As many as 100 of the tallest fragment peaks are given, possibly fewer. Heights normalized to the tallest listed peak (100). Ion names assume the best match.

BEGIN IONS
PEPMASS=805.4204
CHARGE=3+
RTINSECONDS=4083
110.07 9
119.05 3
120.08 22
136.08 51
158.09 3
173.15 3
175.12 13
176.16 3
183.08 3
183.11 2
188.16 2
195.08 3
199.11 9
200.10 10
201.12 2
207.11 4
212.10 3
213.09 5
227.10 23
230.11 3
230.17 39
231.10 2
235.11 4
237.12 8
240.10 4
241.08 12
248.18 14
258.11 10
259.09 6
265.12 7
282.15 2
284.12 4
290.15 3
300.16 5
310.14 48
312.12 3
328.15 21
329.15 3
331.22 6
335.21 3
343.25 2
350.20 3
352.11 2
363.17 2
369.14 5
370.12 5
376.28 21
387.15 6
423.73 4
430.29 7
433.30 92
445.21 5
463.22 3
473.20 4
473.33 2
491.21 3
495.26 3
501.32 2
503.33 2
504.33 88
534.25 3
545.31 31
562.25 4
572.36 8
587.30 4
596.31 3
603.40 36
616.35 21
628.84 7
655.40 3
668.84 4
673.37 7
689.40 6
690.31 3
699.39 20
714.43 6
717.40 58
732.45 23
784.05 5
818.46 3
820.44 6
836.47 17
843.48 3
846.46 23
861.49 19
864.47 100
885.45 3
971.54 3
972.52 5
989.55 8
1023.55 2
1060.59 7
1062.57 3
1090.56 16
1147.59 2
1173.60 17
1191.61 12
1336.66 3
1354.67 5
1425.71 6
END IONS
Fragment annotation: y1 = 376.28 | y2 = 433.30 | y3 = 504.33 | y4 = 603.40 | y5 = 732.45 | y6 = 861.49 | y7 = 989.55 | y8 = 1060.59 | b1 = 331.22 | b2 = 430.29 | b3 = 545.31 | b4 = 616.35 | b5 = 717.40 | b6 = 864.47 | b8 = 1090.56 | b9 = 1191.61 | b10 = 1354.67 | b11 = 1425.71 | y5-H2O = 714.43 | y6-H2O = 843.48 | y7-H2O = 971.54 | y7-NH3 = 972.52 | b5-H2O = 699.39 | b6-H2O = 846.46 | b9-H2O = 1173.60 | b10-H2O = 1336.66 | a5 = 689.40 | a6 = 836.47 | a8 = 1062.57 | internal PE-CO = 199.11 | internal AQ = 200.10 | internal YA-CO = 207.11 | internal ET-H2O = 213.09 | internal PE = 227.10 | internal QE-CO = 230.11 | internal ET = 231.10 | internal YA = 235.11 | internal TY-CO = 237.12 | internal QE-H2O = 240.10 | internal EE-H2O = 241.08 | internal QE = 258.11 | internal EE = 259.09 | internal TY = 265.12 | internal EVA-H2O = 282.15 | internal EVA = 300.16 | internal PET-H2O = 310.14 | internal PET = 328.15 | internal AQE = 329.15 | internal YAQ = 363.17 | internal QEE-H2O = 369.14 | internal QEE = 387.15 | internal PETY = 491.21 | internal PETYA = 562.25 | internal PETYAQ = 690.31 | imm. F = 120.08 | imm. Y = 136.08 | whole tag = 230.17
Call: (tmt)-TVDATFPETYAQEEVAGK(tmt)
Match confidence: 99%
Not ruled out: none
Mods: a TMT 6/10/11-plex tag on the N-terminus and a TMT 6/10/11-plex tag on K18; Mass error: -1.0 ppm; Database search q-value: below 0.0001; Measured neutral mass: 2413.239 Da; Residues whose order the peaks leave open: P7-E8

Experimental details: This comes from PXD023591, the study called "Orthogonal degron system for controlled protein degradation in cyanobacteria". Sample species: Synechococcus elongatus PCC 7942 = FACHB-805. Experimental condition: strain: PCC 7942; method: TMT labelling, nanoLC-MS/MS Q Exactive HF-X, HCD DDA; mixed conditions: uninduced, 2 h induced, 4 h induced degron system (3 replicates each). The digest was prepared with trypsin.